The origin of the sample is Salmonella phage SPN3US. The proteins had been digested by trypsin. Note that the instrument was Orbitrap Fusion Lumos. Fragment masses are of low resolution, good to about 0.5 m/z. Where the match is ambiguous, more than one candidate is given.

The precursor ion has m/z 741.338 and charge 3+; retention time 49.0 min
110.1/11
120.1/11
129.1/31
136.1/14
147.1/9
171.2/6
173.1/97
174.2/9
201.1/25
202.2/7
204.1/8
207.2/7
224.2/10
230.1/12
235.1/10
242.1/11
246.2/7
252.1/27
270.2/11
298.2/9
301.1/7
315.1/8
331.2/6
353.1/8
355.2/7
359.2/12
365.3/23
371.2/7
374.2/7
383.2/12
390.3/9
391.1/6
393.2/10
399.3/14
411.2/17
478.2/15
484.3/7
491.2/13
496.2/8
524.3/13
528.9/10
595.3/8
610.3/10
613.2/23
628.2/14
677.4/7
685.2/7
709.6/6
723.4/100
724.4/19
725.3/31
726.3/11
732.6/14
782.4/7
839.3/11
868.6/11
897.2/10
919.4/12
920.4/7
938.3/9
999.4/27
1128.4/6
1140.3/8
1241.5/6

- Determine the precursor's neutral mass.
  The calculation (m/z − 1.00728) × 3 returns 2220.992 Da.

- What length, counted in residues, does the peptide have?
  21 residues long.

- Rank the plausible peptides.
  TVNDGPTYSFSDVNPHTGEGK
Confidence in the match: high, 99%

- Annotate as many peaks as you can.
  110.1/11 [immonium H]
120.1/11 [immonium F]
129.1/31 [y1-H2O]
136.1/14 [immonium Y]
147.1/9 [y1]
171.2/6 [?]
173.1/97 [a2]
174.2/9 [?]
201.1/25 [b2]
202.2/7 [?]
204.1/8 [y2]
207.2/7 [?]
224.2/10 [?]
230.1/12 [?]
235.1/10 [?]
242.1/11 [?]
246.2/7 [y5^2]
252.1/27 [?]
270.2/11 [?]
298.2/9 [b3-NH3]
301.1/7 [?]
315.1/8 [b3 or y3-H2O]
331.2/6 [?]
353.1/8 [?]
355.2/7 [?]
359.2/12 [?]
365.3/23 [?]
371.2/7 [?]
374.2/7 [?]
383.2/12 [?]
390.3/9 [y4]
391.1/6 [?]
393.2/10 [?]
399.3/14 [?]
411.2/17 [?]
478.2/15 [?]
484.3/7 [?]
491.2/13 [y5]
496.2/8 [?]
524.3/13 [?]
528.9/10 [?]
595.3/8 [?]
610.3/10 [y6-H2O]
613.2/23 [?]
628.2/14 [y6]
677.4/7 [?]
685.2/7 [b7]
709.6/6 [?]
723.4/100 [?]
724.4/19 [?]
725.3/31 [y7]
726.3/11 [y7 iso1]
732.6/14 [?]
782.4/7 [?]
839.3/11 [y8]
868.6/11 [y16^2]
897.2/10 [y17^2]
919.4/12 [?]
920.4/7 [?]
938.3/9 [y9]
999.4/27 [?]
1128.4/6 [?]
1140.3/8 [y11]
1241.5/6 [?]

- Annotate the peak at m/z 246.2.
  m/z 246.2 represents y5^2, namely the last 5 residues (TGEGK), charge 2+.

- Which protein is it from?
  Lipoprotein (SPN3US_0159, G5DEQ2), residues 115 to 135.